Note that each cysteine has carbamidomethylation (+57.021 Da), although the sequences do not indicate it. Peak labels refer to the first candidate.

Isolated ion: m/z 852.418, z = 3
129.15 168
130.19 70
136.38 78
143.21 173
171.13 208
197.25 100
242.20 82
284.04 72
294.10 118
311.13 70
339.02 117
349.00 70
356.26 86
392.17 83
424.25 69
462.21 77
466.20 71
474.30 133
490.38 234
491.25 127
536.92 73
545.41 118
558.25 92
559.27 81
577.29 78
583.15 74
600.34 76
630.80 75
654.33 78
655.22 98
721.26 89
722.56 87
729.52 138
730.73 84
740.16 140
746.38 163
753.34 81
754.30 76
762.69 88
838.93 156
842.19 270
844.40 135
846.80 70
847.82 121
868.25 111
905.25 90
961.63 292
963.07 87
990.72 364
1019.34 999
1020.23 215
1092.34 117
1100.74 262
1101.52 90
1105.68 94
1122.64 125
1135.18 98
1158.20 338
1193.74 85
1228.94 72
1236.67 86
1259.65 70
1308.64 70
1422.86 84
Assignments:
mz,ion
294.10,y2
197.25,y3²⁺
490.38,y4
961.63,y9
545.41,y10²⁺
1236.67,y11
654.33,y12²⁺
1422.86,y13
847.82,y16²⁺
905.25,y17²⁺
990.72,y19²⁺
1019.34,y20²⁺
1100.74,y21²⁺
1228.94,y24²⁺
171.13,b2
242.20,b3
356.26,b4
129.15,y1-H2O
844.40,b9-H2O
1122.64,b23-H2O²⁺
143.21,a2
558.25,b6-H2O or b12-H2O²⁺
846.80,prec-H2O³⁺
Peptide matches:
1. VAANYGGNDEAAN(+0.98)AFKAETGIPVFK: 0.85
2. VAANYGGN(+0.98)DEAANAFKAETGIPVFK: 0.10
Localization is not certain.
Mods: deamidation on N13; Chemical formula: C114H171N29O38; Bond coverage: 16 of 24; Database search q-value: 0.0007; Measured neutral mass: 2554.232 Da

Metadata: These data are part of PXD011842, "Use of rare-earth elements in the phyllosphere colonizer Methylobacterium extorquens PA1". Source species: Methylorubrum extorquens PA1. Sample conditions: strain: PA1; material: bacterial cells. The peptides come from proteins digested with trypsin. Instrument: Orbitrap Fusion (fragmentation by HCD). Expect fragment mass errors of up to 0.5 m/z.